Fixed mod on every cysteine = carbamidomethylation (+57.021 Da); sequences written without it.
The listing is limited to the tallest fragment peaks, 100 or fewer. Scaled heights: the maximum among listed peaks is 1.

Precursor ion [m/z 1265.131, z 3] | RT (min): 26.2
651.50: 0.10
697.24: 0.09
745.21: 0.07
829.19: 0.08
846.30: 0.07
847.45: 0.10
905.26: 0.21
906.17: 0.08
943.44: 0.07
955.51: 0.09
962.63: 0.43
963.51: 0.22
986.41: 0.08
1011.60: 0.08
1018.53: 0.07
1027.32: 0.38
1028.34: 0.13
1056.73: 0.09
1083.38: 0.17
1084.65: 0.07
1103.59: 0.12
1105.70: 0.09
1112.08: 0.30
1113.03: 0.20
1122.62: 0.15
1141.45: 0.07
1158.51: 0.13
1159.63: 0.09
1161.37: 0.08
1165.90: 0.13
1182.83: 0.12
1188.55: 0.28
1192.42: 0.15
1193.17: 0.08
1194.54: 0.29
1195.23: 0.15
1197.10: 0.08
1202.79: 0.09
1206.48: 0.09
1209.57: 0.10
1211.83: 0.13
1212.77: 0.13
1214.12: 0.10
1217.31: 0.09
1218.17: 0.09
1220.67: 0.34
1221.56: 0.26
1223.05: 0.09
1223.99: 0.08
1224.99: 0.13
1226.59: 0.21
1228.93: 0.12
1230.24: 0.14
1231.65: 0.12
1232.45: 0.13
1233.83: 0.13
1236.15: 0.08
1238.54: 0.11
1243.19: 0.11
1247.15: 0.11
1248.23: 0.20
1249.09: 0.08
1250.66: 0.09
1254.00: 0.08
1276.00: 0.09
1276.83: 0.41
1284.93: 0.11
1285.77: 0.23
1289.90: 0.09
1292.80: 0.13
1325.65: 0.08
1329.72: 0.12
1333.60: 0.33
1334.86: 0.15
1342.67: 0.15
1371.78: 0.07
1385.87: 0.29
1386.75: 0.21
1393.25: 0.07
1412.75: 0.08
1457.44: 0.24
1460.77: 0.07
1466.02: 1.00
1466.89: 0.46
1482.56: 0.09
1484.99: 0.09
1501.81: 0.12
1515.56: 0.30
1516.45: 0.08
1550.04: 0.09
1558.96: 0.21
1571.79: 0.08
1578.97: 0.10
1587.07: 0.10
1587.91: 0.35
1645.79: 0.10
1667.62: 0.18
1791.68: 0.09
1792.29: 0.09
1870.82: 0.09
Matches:
1. VNSCCGSVCSDQGCGLENCCRPSYCQ(deam)TTCCR (95%)
Modified residues: deamidation on Q26; Chemical formula: C140H225N49O57S9; Calculated mass: 3792.3700 Da; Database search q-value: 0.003; Protein's organism: Homo sapiens; Order taken from the database: V1-C5, S10-Q12, G13-L16, N18-C20, P22-Y24, C25-Q26, T27-R31
Annotation:
- 697.24: y5
- 745.21: y11^2
- 846.30: b8-H2O
- 962.63: y14^2
- 986.41: y7
- 1027.32: y15^2
- 1083.38: y16^2 or a10
- 1112.08: y17^2 or y27^3
- 1220.67: y19^2
- 1333.60: y10
- 1385.87: y22^2
- 1466.02: y23^2
- 1515.56: y24^2
- 1558.96: y25^2
- 1587.07: y26^2
- 1791.68: y13-H2O
- 1870.82: b17

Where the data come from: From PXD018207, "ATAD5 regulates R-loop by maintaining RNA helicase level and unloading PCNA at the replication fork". In terms of species, the sample is from Homo sapiens. The study asks how ATAD5, a PCNA unloader, limits R-loops at transcription-replication conflicts. Strep-tagged ATAD5 was pulled down from nuclear extracts of transfected HEK293T cells and compared with mock pull-downs to identify interacting proteins such as RNA helicases. Sample conditions: strain: HEK293T; material: nuclear extract; extract: Strep-Tactin pull-down. Proteins were cut into peptides with trypsin. Acquisition details: instrument Orbitrap Fusion Lumos, fragmentation CID. Fragment tolerance: 0.5 m/z.